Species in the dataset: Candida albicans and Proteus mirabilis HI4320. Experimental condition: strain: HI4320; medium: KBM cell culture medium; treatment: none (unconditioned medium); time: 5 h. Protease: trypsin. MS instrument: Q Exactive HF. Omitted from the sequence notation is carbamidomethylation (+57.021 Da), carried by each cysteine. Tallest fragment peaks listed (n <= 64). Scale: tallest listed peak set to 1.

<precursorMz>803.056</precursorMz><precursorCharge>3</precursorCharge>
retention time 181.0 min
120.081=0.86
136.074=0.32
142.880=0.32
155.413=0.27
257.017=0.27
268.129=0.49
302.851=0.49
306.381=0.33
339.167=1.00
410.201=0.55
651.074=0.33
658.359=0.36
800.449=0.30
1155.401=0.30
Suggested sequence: [-17.0265]-QGVAAFISNIFASESEDQQINR, probability 0.60
Measured neutral mass: 2406.146 Da
Peak labels: b4 (339.167), imm(F) (120.081), b5 (410.201), b3 (268.129), y5 (658.359)